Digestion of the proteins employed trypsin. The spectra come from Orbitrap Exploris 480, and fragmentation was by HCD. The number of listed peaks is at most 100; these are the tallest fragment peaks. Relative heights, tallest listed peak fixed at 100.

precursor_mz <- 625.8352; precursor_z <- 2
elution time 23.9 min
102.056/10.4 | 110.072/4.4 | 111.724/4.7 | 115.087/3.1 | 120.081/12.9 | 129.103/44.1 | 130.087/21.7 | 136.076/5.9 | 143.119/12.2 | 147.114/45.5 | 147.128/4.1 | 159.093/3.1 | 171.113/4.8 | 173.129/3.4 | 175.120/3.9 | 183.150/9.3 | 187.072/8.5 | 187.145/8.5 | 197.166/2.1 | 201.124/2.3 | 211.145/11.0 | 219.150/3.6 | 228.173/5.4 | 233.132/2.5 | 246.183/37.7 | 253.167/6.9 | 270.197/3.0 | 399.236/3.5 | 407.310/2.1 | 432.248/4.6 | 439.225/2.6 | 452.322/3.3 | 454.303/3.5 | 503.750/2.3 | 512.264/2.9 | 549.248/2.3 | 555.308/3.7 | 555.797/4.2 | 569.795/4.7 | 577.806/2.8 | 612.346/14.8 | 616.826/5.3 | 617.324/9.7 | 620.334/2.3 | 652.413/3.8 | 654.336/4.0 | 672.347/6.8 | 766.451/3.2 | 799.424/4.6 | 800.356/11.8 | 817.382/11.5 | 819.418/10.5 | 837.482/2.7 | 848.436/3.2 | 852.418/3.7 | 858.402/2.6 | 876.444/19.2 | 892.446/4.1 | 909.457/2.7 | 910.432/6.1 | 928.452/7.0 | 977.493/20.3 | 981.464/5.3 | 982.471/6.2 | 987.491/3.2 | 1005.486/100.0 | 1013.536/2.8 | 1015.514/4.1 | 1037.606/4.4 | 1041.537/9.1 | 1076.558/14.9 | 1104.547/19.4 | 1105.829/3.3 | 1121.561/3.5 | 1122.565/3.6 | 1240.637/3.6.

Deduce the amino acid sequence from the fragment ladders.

Since the precursor at m/z 625.8352 has charge 2+, its neutral mass is 1249.656 Da.

Starting from water plus a proton (19.018), the y series reads from the C-terminus:
y1 147.114: +128.096 = K
y2 246.183: +99.069 = V
y? 432.248: +186.065 = a mass that would fit W, or A + D, or E + G
y? 852.418: +420.170 = a stretch that the mass alone does not identify
y? 981.464: +129.046 = E
From the end of the y ladder to the whole peptide (MH+): 269.20 = a mass that would fit L/I + R

Stepping through the b ions from the N-terminus, beginning from a proton (1.007):
b2 270.197: +269.190 = a mass that would fit L/I + R
b3 399.236: +129.039 = E
b5 672.347: +273.111 = a mass that would fit S + W
b6 819.418: +147.071 = F
b7 876.444: +57.026 = G
b8 1005.486: +129.042 = E
b9 1104.547: +99.061 = V
Difference between MH+ less water and the last b ion: 128.11 = K

Combined: <gap 269.190>E<gap 273.111>FGEVK. These steps give only the mass of each gap.

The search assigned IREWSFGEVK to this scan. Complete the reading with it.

The gap of 269.190 is IR, calculated 269.185.
The gap of 273.111 is WS, calculated 273.111.
Calculated mass 1249.646 Da; observed 1249.656 Da.

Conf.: near certain
Fragment annotation: [(102.056, "imm. E"), (120.081, "imm. F"), (129.103, "y1-H2O"), (130.087, "y1-NH3"), (147.114, "y1"), (159.093, "imm. W"), (187.072, "int(GE)"), (228.173, "y2-H2O"), (246.183, "y2"), (253.167, "b2-NH3"), (270.197, "b2"), (399.236, "b3"), (432.248, "y4"), (616.826, "precursor-H2O(2+)"), (617.324, "precursor-NH3(2+)"), (654.336, "b5-H2O"), (672.347, "b5"), (819.418, "b6"), (852.418, "y7"), (876.444, "b7"), (977.493, "a8"), (981.464, "y8"), (982.471, "y8 isotope"), (1005.486, "b8"), (1076.558, "a9"), (1104.547, "b9")]